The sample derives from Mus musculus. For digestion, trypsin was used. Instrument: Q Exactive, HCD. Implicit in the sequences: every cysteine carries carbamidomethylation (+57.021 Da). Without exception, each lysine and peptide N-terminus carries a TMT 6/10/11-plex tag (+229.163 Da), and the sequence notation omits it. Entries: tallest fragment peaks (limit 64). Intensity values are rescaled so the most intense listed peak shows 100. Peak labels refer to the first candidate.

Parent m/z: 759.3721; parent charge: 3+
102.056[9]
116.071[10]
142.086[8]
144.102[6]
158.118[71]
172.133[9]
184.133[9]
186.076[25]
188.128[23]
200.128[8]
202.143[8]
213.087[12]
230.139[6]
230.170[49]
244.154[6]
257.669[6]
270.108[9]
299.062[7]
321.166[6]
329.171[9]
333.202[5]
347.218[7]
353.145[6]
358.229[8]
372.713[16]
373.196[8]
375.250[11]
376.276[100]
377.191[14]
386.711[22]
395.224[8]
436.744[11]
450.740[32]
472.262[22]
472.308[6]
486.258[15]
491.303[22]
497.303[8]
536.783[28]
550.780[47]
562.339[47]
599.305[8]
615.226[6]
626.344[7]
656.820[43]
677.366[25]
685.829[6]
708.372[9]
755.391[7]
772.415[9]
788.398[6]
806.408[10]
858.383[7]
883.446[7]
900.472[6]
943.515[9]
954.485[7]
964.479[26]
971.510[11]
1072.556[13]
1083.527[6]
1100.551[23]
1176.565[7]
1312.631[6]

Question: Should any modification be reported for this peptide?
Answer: The answer is no.

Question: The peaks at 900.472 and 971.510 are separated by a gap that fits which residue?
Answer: A residue mass of 71.037, that of alanine (A), matches the observed gap of 71.038.

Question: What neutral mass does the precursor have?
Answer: The value is 2275.094 Da, the product of (m/z − 1.00728) and 3.

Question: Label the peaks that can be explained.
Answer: 376.276: y1, 491.303: y2, 562.339: y3, 677.366: y4, 806.408: y5, 964.479: y7, 1176.565: y9, 358.229: b1, 257.669: b2++, 772.415: b4, 386.711: b4++, 900.472: b5, 450.740: b5++, 971.510: b6, 486.258: b6++, 1100.551: b7, 550.780: b7++, 599.305: b8++, 1312.631: b9, 656.820: b9++, 788.398: y5-H2O, 497.303: b2-NH3, 626.344: b3-NH3, 755.391: b4-NH3, 883.446: b5-NH3, 954.485: b6-NH3, 1083.527: b7-NH3, 943.515: a6, 1072.556: a7, 213.087: int(PD), 270.108: int(PDG), 615.226: int(PDGTED), 102.056: imm. E, 230.170: intact tag

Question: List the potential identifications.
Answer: QREEQAEPDGTEDADK
Conf.: 99%
Alternative assignments: none in contention

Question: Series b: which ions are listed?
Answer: b1, b2, b4, b5, b6, b7, b8 and b9.

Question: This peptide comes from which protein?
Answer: Myosin-6 (Myh6, Q02566), residues 369 to 384.

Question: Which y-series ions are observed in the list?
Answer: y1, y2, y3, y4, y5, y7 and y9.